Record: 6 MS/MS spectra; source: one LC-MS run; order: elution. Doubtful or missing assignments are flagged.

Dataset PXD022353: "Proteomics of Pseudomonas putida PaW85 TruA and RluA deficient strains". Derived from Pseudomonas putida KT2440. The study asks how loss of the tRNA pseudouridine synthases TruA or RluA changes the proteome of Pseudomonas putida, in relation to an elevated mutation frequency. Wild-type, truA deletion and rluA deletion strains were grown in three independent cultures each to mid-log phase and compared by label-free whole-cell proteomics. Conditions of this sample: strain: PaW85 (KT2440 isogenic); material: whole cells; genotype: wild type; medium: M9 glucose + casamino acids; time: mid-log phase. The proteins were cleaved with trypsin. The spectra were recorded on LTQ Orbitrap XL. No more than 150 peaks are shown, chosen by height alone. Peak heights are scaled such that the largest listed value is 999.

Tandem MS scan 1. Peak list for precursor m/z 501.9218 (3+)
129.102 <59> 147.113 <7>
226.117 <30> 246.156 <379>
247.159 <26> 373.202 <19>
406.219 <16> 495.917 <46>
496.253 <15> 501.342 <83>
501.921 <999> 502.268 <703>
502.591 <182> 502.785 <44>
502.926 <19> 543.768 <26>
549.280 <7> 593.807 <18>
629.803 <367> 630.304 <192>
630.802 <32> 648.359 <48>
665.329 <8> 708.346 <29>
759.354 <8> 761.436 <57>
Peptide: no reliable match

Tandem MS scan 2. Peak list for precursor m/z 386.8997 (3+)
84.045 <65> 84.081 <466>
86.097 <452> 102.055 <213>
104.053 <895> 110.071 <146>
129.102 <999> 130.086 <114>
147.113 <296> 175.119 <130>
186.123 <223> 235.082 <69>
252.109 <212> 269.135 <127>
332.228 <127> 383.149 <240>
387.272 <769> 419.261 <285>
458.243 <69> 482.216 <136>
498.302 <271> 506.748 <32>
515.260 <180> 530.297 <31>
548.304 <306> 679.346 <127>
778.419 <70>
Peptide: unassigned

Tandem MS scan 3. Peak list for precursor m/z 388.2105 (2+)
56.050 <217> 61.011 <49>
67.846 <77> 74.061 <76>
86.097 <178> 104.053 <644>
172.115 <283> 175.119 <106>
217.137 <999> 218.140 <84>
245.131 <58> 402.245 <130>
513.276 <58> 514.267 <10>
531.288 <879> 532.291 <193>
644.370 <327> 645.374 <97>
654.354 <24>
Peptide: MLEGLGR
Probability: 90%
Matched peaks: 175.119 [y1], 402.245 [y4], 531.288 [y5], 644.370 [y6], 245.131 [b2], 513.276 [y5-H2O], 217.137 [a2], 86.097 [imm L/I], 104.053 [imm M], 218.140 [a2 iso1], 532.291 [y5 iso1], 645.374 [y6 iso1]

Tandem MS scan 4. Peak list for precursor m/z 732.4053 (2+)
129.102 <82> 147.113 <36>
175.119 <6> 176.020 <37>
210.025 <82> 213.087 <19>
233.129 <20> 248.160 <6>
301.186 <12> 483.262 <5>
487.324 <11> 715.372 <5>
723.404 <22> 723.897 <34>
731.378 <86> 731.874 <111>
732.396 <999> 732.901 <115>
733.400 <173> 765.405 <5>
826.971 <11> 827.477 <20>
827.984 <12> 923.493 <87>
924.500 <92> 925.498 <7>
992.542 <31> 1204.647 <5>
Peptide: unassigned

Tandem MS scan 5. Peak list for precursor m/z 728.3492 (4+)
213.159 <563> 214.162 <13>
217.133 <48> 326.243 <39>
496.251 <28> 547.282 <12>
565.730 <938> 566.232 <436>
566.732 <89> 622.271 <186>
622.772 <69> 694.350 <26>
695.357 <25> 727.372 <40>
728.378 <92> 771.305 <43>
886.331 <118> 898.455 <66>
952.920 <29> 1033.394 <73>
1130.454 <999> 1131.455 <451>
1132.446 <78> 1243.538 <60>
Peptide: none found

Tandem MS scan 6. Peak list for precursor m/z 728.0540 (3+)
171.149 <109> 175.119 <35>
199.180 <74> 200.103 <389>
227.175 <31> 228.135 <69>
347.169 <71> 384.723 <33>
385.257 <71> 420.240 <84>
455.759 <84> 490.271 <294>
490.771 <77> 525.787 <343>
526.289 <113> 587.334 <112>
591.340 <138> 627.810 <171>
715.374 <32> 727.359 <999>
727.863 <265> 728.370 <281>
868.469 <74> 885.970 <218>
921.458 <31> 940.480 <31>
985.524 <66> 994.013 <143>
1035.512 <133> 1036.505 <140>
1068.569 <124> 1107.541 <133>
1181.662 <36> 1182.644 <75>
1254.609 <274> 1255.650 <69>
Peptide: RIAEQVAAASALIALGVENGND
Probability: 55%
Matched peaks: 384.723 [b7 2+], 420.240 [b8 2+], 455.759 [b9 2+], 1068.569 [b11], 1181.662 [b12], 591.340 [b12 2+], 490.271 [b10-H2O 2+], 525.787 [b11-H2O 2+], 490.771 [b10-H2O 2+ iso1], 526.289 [b11-H2O 2+ iso1]